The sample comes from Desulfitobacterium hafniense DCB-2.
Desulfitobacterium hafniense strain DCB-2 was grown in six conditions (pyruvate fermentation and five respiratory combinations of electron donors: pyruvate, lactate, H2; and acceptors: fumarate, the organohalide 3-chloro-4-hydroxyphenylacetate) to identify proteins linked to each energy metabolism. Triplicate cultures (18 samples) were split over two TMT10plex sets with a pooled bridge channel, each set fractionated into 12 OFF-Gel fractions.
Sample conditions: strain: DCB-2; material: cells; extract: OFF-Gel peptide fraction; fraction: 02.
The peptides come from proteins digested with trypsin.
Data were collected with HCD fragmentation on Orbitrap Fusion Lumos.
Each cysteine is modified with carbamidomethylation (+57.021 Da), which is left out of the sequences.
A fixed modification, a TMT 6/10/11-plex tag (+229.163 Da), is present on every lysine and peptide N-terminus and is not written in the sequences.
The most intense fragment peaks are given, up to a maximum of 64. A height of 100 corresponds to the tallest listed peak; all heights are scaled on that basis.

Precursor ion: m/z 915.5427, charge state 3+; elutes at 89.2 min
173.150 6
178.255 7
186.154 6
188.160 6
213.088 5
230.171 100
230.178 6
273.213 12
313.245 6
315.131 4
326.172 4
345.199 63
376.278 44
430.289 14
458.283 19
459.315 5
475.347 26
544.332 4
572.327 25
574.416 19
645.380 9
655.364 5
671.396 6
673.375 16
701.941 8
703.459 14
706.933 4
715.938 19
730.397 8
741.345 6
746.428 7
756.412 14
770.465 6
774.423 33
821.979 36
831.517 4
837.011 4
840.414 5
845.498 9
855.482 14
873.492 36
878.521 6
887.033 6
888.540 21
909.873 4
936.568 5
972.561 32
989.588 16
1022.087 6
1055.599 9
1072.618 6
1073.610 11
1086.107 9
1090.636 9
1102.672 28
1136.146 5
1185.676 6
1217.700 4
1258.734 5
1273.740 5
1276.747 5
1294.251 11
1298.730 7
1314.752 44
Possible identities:
#1 DINTTVVTKPDLTGQEVVK (high)
Modifications: only the fixed ones | Molecular formula: C113[13C]12H213N26[15N]3O38 | Monoisotopic mass: 2743.5940 Da | Precursor mass error: +4.5 ppm | Bond coverage: 18 of 18 | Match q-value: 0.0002 | Species: Desulfitobacterium hafniense | Observed mass: 2743.606 Da
What each peak is:
cleaved tag	230.171
b1	345.199
y10	1314.752
y1	376.278
b11(2+)	821.979
b6	873.492
b5	774.423
b7	972.561
y8	1102.672
y2	475.347
b3	572.327
y6	888.540
y3	574.416
b2	458.283
b9(2+)	715.938
b4	673.375
y7	989.588
a2	430.289
b5-H2O	756.412
y4	703.459
b6-H2O	855.482
b8	1073.610
b8-H2O	1055.599
a4	645.380
a6	845.498
b16(2+)	1086.107
a5	746.428
internal TKPD	671.396
b12(2+)	878.521
y12(2+)	887.033
y13(2+)	936.568
internal PD	213.088
internal TK	459.315
b4-H2O	655.364
b9-H2O(2+)	706.933
internal GQE	315.131
y9	1217.700
internal PDL	326.172
precursor-NH3(3+)	909.873
y5	831.517
a3	544.332